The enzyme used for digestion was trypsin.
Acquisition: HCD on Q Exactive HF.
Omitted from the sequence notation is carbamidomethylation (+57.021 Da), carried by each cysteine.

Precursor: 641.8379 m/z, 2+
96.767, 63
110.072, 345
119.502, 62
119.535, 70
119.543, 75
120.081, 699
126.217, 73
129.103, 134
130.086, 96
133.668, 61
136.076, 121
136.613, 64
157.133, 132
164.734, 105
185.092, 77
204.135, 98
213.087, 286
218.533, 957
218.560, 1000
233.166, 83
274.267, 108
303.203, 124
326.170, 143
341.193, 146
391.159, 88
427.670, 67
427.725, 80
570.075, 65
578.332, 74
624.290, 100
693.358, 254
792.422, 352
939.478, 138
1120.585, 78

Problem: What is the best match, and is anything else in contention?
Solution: ETLFVDFQVGK - high

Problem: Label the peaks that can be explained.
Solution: 204.135 (y2 +GK), 303.203 (y3 +V), 578.332 (y5 +FQ), 693.358 (y6 +D), 792.422 (y7 +V), 129.103 (y1-H2O), 130.086 (y1-NH3), 213.087 (b2-H2O), 326.170 (b3-H2O), 391.159 (int(DFQ)), 120.081 (immonium F)

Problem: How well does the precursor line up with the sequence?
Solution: Taking 641.8375 as the calculated m/z, the error equals +0.6 ppm.

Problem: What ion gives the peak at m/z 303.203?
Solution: m/z: 303.203 | Ion: y3 | Description: the last 3 residues (VGK), charge 1+